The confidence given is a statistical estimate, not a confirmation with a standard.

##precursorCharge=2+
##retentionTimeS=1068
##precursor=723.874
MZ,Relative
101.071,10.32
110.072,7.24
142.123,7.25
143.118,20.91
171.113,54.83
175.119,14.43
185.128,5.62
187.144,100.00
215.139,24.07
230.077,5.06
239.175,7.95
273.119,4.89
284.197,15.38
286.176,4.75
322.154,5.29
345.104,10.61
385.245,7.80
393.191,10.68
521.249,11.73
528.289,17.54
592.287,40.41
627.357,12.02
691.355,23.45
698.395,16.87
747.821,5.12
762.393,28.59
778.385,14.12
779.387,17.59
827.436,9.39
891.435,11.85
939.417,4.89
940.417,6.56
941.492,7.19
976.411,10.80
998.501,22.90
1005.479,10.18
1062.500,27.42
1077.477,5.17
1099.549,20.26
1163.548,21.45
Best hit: VALTGNEAVAQAM(ox)R (99%)
Molecular formula: C59H103N19O21S
Calculated monoisotopic mass: 1445.7297 Da
Explained intensity: 83%
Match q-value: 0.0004
Protein's organism: Tepidanaerobacter acetatoxydans
Neutral mass: 1445.733 Da
Order taken from the database: V1-A2
Fragment matches: internal LT-28 = 187.14; b2 = 171.11; y5 = 592.29; y7 = 762.39; y10 = 1062.50; internal LT = 215.14; y6 = 691.36; y10-64 = 998.50; y11 = 1163.55; a2 = 143.12; y11-64 = 1099.55; y5-64 = 528.29; y7-64 = 698.40; b3 = 284.20; y1 = 175.12; y6-64 = 627.36; y8 = 891.44; y4 = 521.25; y3 = 393.19; immonium Q = 101.07; y9 = 1005.48; y8-64 = 827.44; b4 = 385.25; internal AL = 185.13; y2 = 322.15; internal TGN = 273.12; internal ALT = 286.18

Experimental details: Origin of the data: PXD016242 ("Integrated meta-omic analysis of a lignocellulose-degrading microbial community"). Conditions of this sample: organism: SEM1b microbial consortium (Ruminiclostridium thermocellum, Coprothermobacter proteolyticus, Methanothermobacter thermautotrophicus and others); material: cells from culture; medium: spruce cellulose medium; time: 38 h. Digest: trypsin. Run on Q Exactive, fragmented with HCD.